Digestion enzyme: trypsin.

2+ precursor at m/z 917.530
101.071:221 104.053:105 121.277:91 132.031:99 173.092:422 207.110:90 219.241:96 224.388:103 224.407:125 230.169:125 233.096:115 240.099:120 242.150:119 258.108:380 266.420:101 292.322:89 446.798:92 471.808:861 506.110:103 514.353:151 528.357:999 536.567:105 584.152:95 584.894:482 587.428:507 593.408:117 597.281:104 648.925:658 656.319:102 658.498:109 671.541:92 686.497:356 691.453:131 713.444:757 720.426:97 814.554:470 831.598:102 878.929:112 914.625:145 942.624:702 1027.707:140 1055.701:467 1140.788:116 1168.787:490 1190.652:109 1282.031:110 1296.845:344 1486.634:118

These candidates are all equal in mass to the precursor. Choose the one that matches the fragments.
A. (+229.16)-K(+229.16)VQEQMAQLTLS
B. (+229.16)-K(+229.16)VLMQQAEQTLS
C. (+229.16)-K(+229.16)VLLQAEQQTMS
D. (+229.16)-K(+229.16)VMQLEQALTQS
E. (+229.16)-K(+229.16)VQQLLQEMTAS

(+229.16)-K(+229.16)VQQLLQEMTAS, listed as E. Compare the matched b and y ions: 3 for A, 2 for B, 2 for C, 2 for D and 10 for E.

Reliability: secure
Ion assignments: Imm-Q (101.07) | Imm-M (104.05) | int(TA) (173.09) | tag ion (230.17) | int(MT) (233.10) | int(QE-H2O) (240.10) | int(QL) (242.15) | int(QE) (258.11) | b6++ (584.89) | b1+ (587.43) | b7++ (648.93) | a2+ (658.50) | b2+ (686.50) | b8++ (713.44) | b3+ (814.55) | a4+ (914.63) | b4+ (942.62) | a5+ (1027.71) | b5+ (1055.70) | a6+ (1140.79) | b6+ (1168.79) | b7+ (1296.85)